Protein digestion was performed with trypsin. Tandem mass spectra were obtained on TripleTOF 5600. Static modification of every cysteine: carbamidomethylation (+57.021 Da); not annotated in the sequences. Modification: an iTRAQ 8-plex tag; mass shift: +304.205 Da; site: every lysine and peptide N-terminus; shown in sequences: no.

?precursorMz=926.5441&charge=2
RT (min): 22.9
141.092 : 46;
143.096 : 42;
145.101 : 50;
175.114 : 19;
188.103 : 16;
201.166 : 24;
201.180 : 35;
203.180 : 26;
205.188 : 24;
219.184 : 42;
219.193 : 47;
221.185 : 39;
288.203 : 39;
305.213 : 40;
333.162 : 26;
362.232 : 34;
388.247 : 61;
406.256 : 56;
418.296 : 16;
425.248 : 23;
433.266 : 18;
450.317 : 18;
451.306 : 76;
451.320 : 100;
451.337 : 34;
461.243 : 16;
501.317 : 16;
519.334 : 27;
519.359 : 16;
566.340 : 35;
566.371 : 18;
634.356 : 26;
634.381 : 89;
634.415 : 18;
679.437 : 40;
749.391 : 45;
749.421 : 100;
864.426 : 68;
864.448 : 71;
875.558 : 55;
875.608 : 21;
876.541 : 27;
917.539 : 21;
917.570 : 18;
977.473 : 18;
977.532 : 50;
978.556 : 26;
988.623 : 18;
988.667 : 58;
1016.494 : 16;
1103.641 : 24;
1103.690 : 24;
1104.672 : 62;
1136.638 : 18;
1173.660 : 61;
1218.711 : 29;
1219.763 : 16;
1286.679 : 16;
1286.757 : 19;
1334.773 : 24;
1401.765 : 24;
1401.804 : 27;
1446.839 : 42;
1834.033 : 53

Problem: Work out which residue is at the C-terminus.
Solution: Lysine, K.

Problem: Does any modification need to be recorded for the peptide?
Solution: Yes, it carries deamidation on N4.

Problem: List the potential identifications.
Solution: TIDN(+0.98)DIPVIDK
Conf.: 99%

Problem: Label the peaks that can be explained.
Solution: 451.320: y1, 566.340: y2, 679.437: y3, 875.558: y5, 988.623: y6, 1103.641: y7, 1218.711: y8, 406.256: b1, 634.381: b3, 749.391: b4, 864.426: b5, 1401.765: b10, 917.539: prec-H2O^2, 305.213: intact tag